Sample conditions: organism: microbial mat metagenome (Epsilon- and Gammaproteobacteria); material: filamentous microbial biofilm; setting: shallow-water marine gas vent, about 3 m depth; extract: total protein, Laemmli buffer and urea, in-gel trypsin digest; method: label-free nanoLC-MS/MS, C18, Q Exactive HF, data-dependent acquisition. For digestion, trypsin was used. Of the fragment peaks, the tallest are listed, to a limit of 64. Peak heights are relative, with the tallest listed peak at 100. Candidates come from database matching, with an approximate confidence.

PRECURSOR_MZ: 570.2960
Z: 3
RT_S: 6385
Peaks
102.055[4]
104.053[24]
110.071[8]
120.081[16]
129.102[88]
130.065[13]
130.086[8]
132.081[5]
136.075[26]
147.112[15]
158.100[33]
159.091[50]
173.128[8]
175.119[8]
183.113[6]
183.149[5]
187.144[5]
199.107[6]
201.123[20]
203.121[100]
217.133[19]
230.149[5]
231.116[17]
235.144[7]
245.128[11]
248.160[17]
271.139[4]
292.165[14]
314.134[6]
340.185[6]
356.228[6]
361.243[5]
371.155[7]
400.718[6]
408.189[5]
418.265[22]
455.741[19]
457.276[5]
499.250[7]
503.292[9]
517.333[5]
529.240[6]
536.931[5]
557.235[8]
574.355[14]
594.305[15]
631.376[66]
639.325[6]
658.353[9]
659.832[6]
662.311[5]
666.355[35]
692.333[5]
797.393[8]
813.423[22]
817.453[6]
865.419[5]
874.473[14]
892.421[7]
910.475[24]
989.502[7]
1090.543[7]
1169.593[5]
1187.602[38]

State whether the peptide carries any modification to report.
None.

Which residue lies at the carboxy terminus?
The residue is lysine (K).

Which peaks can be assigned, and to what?
104.053 (imm. M), 129.102 (y1-H2O), 130.086 (y1-NH3), 136.075 (imm. Y), 147.112 (y1), 159.091 (imm. W), 199.107 (int. PT), 201.123 (y4-NH3^2), 203.121 (a2), 230.149 (y2-H2O), 231.116 (b2), 248.160 (y2), 271.139 (int. GGVG), 292.165 (int. YK), 314.134 (int. PTD), 361.243 (y3), 371.155 (int. PTDG), 400.718 (y8-NH3^2), 418.265 (y4), 517.333 (y5), 557.235 (int. PTDGW), 574.355 (y6), 594.305 (y12^2), 631.376 (y7), 658.353 (y13^2), 817.453 (y8), 874.473 (y9), 892.421 (b8), 989.502 (y10), 1090.543 (y11), 1169.593 (y12-H2O), 1187.602 (y12)

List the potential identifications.
MVYKPTDGWGGVGLTK
How sure: 0.99

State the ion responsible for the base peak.
m/z 203.121 = a2; the first 2 residues (MV), charge 1+, minus CO.

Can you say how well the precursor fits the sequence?
m/z calculated: 570.2958. Resulting error: +0.4 ppm.

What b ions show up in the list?
b2 and b8.